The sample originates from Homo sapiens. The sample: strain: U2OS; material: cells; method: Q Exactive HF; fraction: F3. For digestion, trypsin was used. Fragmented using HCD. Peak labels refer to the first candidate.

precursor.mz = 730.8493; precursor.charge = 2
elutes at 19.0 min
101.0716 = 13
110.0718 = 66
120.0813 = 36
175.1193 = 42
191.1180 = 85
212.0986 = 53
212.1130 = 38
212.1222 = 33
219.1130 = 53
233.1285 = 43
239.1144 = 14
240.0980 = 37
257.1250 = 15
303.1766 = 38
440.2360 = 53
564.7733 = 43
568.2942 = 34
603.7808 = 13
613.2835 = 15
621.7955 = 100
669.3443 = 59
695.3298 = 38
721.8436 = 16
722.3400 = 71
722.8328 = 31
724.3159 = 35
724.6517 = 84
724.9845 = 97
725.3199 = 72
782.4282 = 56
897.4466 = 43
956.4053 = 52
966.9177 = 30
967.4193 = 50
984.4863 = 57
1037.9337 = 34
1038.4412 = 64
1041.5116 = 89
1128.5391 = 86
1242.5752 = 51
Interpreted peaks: 621.80 = y11(2+), 1041.51 = y9, 1128.54 = y10, 191.12 = a2, 722.34 = p-17(2+), 110.07 = imm. H, 669.34 = y5, 984.49 = y8, 782.43 = y6, 219.11 = b2, 440.24 = y3, 1242.58 = y11, 897.45 = y7, 564.77 = y10(2+), 175.12 = y1, 695.33 = y12(2+), 303.18 = y2, 120.08 = imm. F, 568.29 = y4, 721.84 = p-18(2+), 613.28 = y11-17(2+), 101.07 = imm. Q
Ranking: {"AFNSGSDLTQHQR": "99%"}
PTMs: none
Molecular formula: C60H93N21O22
Calculated mass: 1459.6804 Da
Mass error: +2.5 ppm
Protein's organism: Homo sapiens
Observed mass: 1459.684 Da